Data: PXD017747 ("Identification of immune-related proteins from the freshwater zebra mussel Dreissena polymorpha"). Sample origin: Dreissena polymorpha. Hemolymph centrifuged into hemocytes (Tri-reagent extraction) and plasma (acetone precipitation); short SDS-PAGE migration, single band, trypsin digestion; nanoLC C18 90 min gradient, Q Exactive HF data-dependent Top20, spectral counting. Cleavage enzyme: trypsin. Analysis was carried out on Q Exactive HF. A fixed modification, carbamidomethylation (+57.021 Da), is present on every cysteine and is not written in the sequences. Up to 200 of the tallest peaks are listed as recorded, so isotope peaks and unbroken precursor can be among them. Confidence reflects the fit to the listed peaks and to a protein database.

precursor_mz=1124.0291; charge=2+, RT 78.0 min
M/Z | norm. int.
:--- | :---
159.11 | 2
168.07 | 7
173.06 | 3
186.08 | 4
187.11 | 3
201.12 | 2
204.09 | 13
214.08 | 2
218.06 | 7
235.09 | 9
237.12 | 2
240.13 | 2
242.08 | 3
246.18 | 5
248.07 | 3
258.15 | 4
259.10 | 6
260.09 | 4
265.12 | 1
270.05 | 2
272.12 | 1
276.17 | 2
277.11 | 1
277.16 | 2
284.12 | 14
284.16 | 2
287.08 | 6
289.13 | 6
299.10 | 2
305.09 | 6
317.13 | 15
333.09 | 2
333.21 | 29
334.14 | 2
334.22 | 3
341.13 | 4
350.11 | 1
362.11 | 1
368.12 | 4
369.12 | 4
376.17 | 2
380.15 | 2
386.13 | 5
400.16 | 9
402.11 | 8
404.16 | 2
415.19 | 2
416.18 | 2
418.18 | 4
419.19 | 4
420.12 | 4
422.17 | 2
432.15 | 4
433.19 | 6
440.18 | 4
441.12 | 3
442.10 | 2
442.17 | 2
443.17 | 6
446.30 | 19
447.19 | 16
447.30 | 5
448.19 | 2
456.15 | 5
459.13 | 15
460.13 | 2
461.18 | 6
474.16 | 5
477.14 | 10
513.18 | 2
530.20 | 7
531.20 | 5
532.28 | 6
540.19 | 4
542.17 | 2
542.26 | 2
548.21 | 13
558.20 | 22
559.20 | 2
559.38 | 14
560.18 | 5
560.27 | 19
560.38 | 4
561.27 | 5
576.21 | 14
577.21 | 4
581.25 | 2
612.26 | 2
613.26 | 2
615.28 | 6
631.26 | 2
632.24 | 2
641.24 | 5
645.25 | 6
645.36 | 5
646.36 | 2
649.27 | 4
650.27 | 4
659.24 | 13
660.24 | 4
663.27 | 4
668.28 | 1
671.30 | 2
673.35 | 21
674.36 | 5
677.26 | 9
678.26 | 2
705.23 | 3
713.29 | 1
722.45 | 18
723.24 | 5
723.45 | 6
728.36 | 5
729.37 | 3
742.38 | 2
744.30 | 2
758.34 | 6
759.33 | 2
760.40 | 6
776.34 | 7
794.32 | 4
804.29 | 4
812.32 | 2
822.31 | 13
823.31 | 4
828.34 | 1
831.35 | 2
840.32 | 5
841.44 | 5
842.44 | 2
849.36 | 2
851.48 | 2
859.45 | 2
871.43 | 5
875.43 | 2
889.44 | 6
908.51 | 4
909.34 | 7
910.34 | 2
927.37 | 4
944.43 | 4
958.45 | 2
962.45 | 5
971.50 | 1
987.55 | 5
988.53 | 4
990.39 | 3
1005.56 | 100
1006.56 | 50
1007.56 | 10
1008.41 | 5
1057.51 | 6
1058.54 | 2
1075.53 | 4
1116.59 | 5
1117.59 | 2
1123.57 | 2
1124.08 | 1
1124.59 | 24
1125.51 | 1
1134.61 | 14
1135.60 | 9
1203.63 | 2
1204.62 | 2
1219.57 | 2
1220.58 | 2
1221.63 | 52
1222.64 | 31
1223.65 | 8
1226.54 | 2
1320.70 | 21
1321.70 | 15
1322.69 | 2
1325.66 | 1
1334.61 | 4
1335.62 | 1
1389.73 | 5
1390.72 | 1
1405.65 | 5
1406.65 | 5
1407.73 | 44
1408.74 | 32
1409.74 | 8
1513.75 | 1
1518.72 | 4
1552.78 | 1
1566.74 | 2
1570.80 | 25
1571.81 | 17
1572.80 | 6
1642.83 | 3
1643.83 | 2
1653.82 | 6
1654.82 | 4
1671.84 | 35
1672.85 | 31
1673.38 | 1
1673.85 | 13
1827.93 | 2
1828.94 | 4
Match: DGSCGVTYSVSEPGEYLISVK
ID confidence: 0.99
Molecular formula: C97H151N23O36S
Calculated mass: 2246.0413 Da
Mass error: +1.1 ppm
Explained intensity: 71%
Bond coverage: 18 of 20
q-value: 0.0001
Neutral mass: 2246.044 Da
Residues the ladder does not order: D1-G2, V20-K21
Peak annotations: 159.11 SV-CO internal, 173.06 b(2), 187.11 SV internal, 201.12 VT internal, 218.06 CG internal, 237.12 TY-CO internal, 240.13 GVT-H2O internal, 242.08 b(3)-H2O, 246.18 y(2), 248.07 SC internal, 258.15 GVT internal, 260.09 b(3), 265.12 TY internal, 277.16 YL internal, 284.12 EPG internal, 287.08 GSC-H2O internal, 305.09 GSC internal, 317.13 CGV internal, 333.21 y(3), 334.22 y(3) isotope, 362.11 GSCG internal, 402.11 b(4)-H2O, 404.16 SCGV internal, 418.18 CGVT internal, 420.12 b(4), 446.30 y(4), 447.19 PGEY internal, 447.30 y(4) isotope, 448.19 PGEY internal isotope, 459.13 b(5)-H2O, 477.14 b(5), 548.21 a(6), 558.20 b(6)-H2O, 559.20 b(6)-H2O isotope, 559.38 y(5), 560.27 PGEYL internal, 560.38 y(5) isotope, 561.27 PGEYL internal isotope, 576.21 b(6), 577.21 b(6) isotope, 659.24 b(7)-H2O, 660.24 b(7)-H2O isotope, 673.35 PGEYLI internal, 674.36 PGEYLI internal isotope, 677.26 b(7), 678.26 b(7) isotope, 722.45 y(6), 723.45 y(6) isotope, 812.32 a(8), 822.31 b(8)-H2O, 823.31 b(8)-H2O isotope, 840.32 b(8), 851.48 y(7), 908.51 y(8), 909.34 b(9)-H2O, 910.34 b(9)-H2O isotope, 987.55 y(9)-H2O, 988.53 y(9)-NH3, 1005.56 y(9), 1006.56 y(9) isotope, 1007.56 y(9) 2nd isotope, 1008.41 b(10)-H2O, 1057.51 y(20)-H2O^2, 1116.59 y(10)-H2O, 1117.59 y(10)-H2O isotope, 1134.61 y(10), 1135.60 y(10) isotope, 1203.63 y(11)-H2O, 1221.63 y(11), 1222.64 y(11) isotope, 1320.70 y(12), 1321.70 y(12) isotope, 1389.73 y(13)-H2O, 1390.72 y(13)-H2O isotope, 1407.73 y(13), 1408.74 y(13) isotope, 1409.74 y(13) 2nd isotope, 1552.78 y(14)-H2O, 1570.80 y(14), 1571.81 y(14) isotope, 1572.80 y(14) 2nd isotope, 1653.82 y(15)-H2O, 1654.82 y(15)-H2O isotope, 1671.84 y(15), 1672.85 y(15) isotope, 1673.85 y(15) 2nd isotope, 1827.93 y(17), 1828.94 y(17) isotope